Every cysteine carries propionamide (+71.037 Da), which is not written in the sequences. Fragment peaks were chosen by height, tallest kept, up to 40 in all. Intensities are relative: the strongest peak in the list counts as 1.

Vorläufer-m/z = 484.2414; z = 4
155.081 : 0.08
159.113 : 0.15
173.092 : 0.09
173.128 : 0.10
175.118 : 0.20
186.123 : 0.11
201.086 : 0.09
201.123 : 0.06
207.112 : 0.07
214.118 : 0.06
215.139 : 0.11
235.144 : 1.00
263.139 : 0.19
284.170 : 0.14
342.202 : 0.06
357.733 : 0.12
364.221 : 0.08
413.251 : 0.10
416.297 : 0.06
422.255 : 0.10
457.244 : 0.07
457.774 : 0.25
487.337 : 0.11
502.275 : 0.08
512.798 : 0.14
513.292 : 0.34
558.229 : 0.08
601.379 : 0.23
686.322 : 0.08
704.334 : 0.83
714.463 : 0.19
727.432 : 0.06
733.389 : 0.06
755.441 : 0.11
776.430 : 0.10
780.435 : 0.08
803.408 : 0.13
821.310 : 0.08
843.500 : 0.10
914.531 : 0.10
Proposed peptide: MKEEMDGAQAELNALKR
Probability correct: 0.99
Could also be: none found
Calculated monoisotopic mass: 1932.9397 Da
Mass error: -1.7 ppm
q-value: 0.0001
Protein match: Tumor susceptibility gene 101 protein (Tsg101, Q61187)
Position in protein: 243-259
Taxon: Mus musculus
Measured neutral mass: 1932.936 Da
Annotation: y1 (175.12) | y3 (416.30) | y4 (487.34) | y5 (601.38) | y6 (714.46) | y6++ (357.73) | y7 (843.50) | y7++ (422.26) | y8 (914.53) | y8++ (457.77) | b7 (821.31) | y7-H2O++ (413.25) | y9-H2O++ (512.80) | y9-NH3++ (513.29)

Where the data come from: Material from Mus musculus was analysed. Protease: trypsin. Setup: Orbitrap Exploris 240, HCD.